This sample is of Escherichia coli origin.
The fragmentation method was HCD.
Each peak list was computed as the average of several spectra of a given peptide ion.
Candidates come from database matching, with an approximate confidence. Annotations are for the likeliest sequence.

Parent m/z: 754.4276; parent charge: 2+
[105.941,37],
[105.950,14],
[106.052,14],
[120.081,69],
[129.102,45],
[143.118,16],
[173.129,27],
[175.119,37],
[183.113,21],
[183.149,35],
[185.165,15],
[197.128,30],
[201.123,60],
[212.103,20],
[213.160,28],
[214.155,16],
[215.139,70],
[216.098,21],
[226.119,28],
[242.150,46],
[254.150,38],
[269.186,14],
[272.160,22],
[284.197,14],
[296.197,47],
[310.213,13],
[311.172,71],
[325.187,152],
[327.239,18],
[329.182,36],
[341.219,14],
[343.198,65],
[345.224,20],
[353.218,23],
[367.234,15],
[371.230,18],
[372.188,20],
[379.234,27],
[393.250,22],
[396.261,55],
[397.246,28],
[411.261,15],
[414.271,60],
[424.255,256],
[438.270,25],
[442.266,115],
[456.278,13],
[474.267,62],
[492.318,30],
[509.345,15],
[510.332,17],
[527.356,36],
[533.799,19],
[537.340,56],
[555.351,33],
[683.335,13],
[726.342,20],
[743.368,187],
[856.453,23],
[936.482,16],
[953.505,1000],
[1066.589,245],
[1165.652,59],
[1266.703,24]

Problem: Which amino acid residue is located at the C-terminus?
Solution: R = arginine.

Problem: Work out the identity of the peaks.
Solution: 175.119 -> y1 | 345.224 -> y3 | 474.267 -> y4 | 743.368 -> y7 | 372.188 -> y7^2+ | 856.453 -> y8 | 953.505 -> y9 | 1066.589 -> y10 | 533.799 -> y10^2+ | 1165.652 -> y11 | 1266.703 -> y12 | 242.150 -> b3 | 343.198 -> b4 | 442.266 -> b5 | 555.351 -> b6 | 726.342 -> y7-17 | 936.482 -> y9-17 | 325.187 -> b4-18 | 424.255 -> b5-18 | 537.340 -> b6-18 | 214.155 -> a3 | 414.271 -> a5 | 527.356 -> a6 | 173.129 -> int. TV-28 | 183.113 -> int. TV-18 | 185.165 -> int. VL-28 | 197.128 -> int. IT-18 | 201.123 -> int. TV | 213.160 -> int. VL | 215.139 -> int. IT | 254.150 -> int. GIT-18 | 272.160 -> int. GIT | 310.213 -> int. VLP | 371.230 -> int. GITV | 411.261 -> int. TVLP

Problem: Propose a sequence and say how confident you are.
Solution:
1. AGITVLPIPGDELGR, almost certain, 99%

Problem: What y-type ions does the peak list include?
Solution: y1, y3, y4, y7, y8, y9, y10, y11 and y12.

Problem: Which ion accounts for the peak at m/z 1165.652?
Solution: That peak, m/z 1165.652, is y11: the last 11 residues (VLPIPGDELGR), charge 1+.

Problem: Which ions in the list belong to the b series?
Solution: b3, b4, b5 and b6.

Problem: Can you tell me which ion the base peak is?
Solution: The peak at m/z 953.505 is the ion y9, which here means the last 9 residues (PIPGDELGR), charge 1+.